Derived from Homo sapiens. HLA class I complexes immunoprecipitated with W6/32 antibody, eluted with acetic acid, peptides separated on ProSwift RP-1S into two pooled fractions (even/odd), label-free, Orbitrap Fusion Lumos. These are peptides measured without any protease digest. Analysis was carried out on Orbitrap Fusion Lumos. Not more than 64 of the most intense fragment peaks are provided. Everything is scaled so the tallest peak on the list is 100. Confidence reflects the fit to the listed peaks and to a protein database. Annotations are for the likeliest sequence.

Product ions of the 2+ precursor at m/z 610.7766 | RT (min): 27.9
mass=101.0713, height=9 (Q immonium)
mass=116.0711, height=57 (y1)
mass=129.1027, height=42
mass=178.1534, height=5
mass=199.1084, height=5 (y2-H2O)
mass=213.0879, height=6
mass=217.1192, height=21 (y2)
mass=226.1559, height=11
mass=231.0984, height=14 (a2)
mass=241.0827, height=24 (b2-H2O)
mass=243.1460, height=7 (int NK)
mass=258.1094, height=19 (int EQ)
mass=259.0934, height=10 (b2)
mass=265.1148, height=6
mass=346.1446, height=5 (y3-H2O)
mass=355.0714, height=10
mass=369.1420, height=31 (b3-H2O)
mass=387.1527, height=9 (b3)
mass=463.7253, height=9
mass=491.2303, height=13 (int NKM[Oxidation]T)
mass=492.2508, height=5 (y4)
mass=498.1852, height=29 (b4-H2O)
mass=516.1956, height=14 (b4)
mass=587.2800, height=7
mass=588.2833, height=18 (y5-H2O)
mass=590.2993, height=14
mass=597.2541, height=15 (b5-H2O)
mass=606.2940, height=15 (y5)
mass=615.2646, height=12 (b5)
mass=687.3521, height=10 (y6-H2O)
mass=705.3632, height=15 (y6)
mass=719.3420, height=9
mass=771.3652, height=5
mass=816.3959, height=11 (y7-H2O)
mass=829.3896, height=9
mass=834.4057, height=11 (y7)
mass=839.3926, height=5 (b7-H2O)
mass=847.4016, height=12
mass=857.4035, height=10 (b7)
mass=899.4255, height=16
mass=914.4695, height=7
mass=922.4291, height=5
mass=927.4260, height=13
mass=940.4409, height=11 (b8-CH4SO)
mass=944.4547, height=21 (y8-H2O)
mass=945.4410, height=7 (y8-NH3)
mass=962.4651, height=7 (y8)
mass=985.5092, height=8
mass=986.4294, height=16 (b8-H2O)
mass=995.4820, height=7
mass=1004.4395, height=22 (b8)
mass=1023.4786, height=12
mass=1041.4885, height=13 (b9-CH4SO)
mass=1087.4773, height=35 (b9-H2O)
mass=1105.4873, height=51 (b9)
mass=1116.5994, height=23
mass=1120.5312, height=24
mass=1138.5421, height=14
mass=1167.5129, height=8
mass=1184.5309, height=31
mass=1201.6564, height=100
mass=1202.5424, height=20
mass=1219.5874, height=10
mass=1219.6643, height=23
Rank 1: EEQEVNKM[Oxidation]TP (confidence 0.99)
Calculated mass: 1219.5391 Da | Error: -0.3 ppm